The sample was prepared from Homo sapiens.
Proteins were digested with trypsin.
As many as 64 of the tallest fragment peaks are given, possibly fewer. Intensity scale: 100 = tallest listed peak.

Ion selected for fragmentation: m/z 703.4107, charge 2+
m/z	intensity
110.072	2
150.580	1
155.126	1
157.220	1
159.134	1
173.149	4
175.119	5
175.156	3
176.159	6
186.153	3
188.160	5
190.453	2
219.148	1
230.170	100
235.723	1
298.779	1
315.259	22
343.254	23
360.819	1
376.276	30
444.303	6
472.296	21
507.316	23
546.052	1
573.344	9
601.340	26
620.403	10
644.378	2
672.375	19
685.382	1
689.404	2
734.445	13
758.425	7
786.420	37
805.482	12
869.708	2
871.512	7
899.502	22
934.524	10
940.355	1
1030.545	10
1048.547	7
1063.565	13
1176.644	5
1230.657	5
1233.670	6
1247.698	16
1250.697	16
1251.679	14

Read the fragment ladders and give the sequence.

The neutral mass of the precursor (m/z 703.4107, 2+) is 1404.807 Da.

y series (read from the C-terminus; start 19.018, water plus a proton):
y1 376.276: +357.258 = K(+229.16)
y2 507.316: +131.040 = M
y3 620.403: +113.087 = L/I
y4 734.445: +114.042 = N
y5 805.482: +71.037 = A
y6 934.524: +129.042 = E
y7 1063.565: +129.041 = E
From: last y ion; to: whole peptide (MH+); difference: 342.25 = L/I with the terminal +229.16

The b series goes from the N-terminus, and its starting value is a proton (1.007):
b1 343.254: +342.247 = L/I with the terminal +229.16
b2 472.296: +129.042 = E
b3 601.340: +129.044 = E
b4 672.375: +71.035 = A
b5 786.420: +114.045 = N
b6 899.502: +113.082 = L/I
b7 1030.545: +131.043 = M
What is left from the last b ion to MH+ less water: 357.26 = K(+229.16)

Record: peptide (tmt)-LEEANLMK(tmt), matched; mass 1404.805 Da, calculated. The ladders do not distinguish L from I.

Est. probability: 99%
Fragment matches:
376.276  y1
507.316  y2
620.403  y3
734.445  y4
805.482  y5
934.524  y6
1063.565  y7
343.254  b1
472.296  b2
601.340  b3
672.375  b4
786.420  b5
899.502  b6
1030.545  b7
315.259  a1
444.303  a2
573.344  a3
644.378  a4
758.425  a5
871.512  a6
230.170  tag ion